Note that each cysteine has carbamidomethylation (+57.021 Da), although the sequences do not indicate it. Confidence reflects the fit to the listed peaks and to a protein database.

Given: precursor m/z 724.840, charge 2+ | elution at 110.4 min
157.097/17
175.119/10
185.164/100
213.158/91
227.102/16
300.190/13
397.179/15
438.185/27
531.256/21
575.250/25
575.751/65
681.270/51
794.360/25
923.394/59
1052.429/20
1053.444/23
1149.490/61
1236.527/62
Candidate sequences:
- VLSPEEINECMK 99%
Modifications: only the fixed ones; Chemical formula: C60H101N15O22S2; Calculated monoisotopic mass: 1447.6687 Da; Explained intensity: 78%; Backbone bonds with an ion: 7 of 11; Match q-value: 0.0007; Neutral mass: 1447.665 Da
Ions assigned: 438.185 -> y3, 681.270 -> y5, 794.360 -> y6, 923.394 -> y7, 1052.429 -> y8, 1149.490 -> y9, 575.250 -> y9++, 1236.527 -> y10, 213.158 -> b2, 300.190 -> b3, 185.164 -> a2, 227.102 -> internal PE

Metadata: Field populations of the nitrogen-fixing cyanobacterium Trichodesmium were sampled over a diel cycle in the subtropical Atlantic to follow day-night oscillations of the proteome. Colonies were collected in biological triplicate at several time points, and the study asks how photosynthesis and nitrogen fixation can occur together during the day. Hand-picked colonies rinsed in filtered seawater, collected on 0.2 µm filters and flash frozen; SDS protein extraction, tube-gel trypsin digestion; 4 h C18 nanoLC gradient on a Q Exactive HF, MS1 m/z 380-1280, data-dependent acquisition. Experimental condition: organism: Trichodesmium; material: colonies of mixed morphology; setting: open ocean surface, subtropical Atlantic; extract: SDS protein extract, tryptic digest. Protease used: trypsin. The measurements were made on Q Exactive HF.